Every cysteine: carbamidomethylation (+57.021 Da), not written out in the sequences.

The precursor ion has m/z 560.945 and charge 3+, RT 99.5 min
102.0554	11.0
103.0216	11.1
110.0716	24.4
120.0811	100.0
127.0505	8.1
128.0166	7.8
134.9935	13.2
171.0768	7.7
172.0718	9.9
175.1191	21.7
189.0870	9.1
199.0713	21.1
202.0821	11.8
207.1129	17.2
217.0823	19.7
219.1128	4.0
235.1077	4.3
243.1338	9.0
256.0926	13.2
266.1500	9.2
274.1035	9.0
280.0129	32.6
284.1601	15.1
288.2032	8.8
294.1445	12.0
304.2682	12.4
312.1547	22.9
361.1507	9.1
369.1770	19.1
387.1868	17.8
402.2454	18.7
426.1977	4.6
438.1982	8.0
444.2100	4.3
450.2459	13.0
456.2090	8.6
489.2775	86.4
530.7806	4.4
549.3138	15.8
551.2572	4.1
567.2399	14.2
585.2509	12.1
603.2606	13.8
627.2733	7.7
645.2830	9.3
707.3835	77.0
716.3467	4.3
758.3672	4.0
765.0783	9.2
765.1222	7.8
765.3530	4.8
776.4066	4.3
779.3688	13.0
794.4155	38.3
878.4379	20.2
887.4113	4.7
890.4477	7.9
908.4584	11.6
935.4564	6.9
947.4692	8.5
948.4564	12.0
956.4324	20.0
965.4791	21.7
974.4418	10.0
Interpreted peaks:
* 175.1191 = y1 +R
* 288.2032 = y2 +I
* 402.2454 = y3 +N
* 489.2775 = y4 +S
* 707.3835 = y6 +FA
* 794.4155 = y7 +S
* 908.4584 = y8 +N
* 965.4791 = y9 +G
* 217.0823 = b2 +ES
* 387.1868 = b4 +IG
* 603.2606 = b6 +SE
* 716.3467 = b7 +L
* 887.4113 = b9 +GN
* 974.4418 = b10 +S
* 890.4477 = y8-H2O
* 947.4692 = y9-H2O
* 948.4564 = y9-NH3
* 530.7806 = y10-H2O^2
* 199.0713 = b2-H2O
* 312.1547 = b3-H2O
* 369.1770 = b4-H2O
* 456.2090 = b5-H2O
* 585.2509 = b6-H2O
* 956.4324 = b10-H2O
* 102.0554 = a1
* 189.0870 = a2
* 172.0718 = int GN
* 202.0821 = int NS
* 207.1129 = int SF-CO
* 219.1128 = int FA
* 235.1077 = int SF
* 243.1338 = int EL
* 256.0926 = int GSE-H2O
* 274.1035 = int GSE
* 120.0811 = F immonium
Possible identities:
1. ESIGSELGNSFASNIR, 99%
Molecular formula: C70H113N21O27
Calculated mass: 1679.8115 Da
Intensity explained: 69%
Backbone bonds with an ion: 11 of 15
Taxon: Homo sapiens
Neutral mass: 1679.813 Da
Order not fixed by the main ion series: E1-S2, I3-G4, S5-E6, F11-A12

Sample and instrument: The sample was prepared from Homo sapiens. Recorded for this sample: strain: U2OS; material: cells; extract: SUMO-modified peptides enriched; method: Q Exactive HF, unfractionated; fraction: unfractionated. For digestion, trypsin was used. Fragmentation = HCD.